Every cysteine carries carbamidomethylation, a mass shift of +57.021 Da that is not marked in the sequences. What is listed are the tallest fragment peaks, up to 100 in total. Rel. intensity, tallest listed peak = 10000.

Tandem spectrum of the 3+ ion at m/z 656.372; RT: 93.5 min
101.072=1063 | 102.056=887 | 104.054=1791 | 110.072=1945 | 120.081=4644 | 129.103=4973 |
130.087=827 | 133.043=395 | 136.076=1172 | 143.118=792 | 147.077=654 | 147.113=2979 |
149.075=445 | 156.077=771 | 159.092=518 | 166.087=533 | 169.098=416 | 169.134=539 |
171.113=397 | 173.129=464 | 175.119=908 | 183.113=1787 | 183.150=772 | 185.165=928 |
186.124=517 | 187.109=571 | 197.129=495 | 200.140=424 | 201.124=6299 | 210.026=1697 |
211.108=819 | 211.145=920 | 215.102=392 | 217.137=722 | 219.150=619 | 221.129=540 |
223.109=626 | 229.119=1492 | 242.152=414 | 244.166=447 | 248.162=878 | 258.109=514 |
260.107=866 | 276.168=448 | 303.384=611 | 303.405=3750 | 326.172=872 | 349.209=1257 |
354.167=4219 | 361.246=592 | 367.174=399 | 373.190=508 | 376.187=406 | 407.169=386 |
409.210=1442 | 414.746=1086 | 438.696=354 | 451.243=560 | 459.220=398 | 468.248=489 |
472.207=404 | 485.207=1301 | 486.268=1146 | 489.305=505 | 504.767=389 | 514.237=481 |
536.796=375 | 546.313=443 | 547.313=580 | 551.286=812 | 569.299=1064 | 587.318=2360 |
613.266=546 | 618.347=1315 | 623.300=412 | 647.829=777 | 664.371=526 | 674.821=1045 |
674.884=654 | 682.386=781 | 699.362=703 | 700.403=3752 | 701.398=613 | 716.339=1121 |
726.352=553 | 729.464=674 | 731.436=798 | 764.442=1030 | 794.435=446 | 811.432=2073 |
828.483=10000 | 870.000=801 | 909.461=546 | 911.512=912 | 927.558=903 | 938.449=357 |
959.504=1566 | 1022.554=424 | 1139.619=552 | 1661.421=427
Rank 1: EVFTGHAGKLVPLEQTIK
Match confidence: 0.99
Elemental formula: C90H147N23O26; Calculated monoisotopic mass: 1966.0888 Da; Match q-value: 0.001; Measured neutral mass: 1966.094 Da
Assigned peaks: y7 at 828.483 | a2 at 201.124 | y1-18 at 129.103 | F immonium at 120.081 | y1 at 147.113 | H immonium at 110.072 | b2 at 229.119 | y5 at 618.347 | y7^2 at 414.746 | internal PLEQT at 569.299 | Q immonium at 101.072 | y8 at 927.558 | a1 at 102.056 | y1-17 at 130.087 | b2-18 at 211.108 | y16^2 at 870.000 | y6 at 731.436 | y3 at 361.246 | b11 at 1139.619 | b9-18 at 909.461 | y4 at 489.305 | internal PLEQ at 468.248 | b10-18 at 1022.554 | b3 at 376.187 | internal TGHA at 367.174 | b4-18 at 459.220

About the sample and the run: The sample material stems from Drosophila melanogaster. The study maps mitochondrial protein methylation in Drosophila larvae using stable isotope labelling of amino acids in flies (methyl-SILAF) on holidic food. These runs appear to test whether folate species contribute methyl groups to proteins: larvae were fed heavy-labelled serine and total lysates were compared with a background run. Protease: trypsin. Acquired with HCD fragmentation.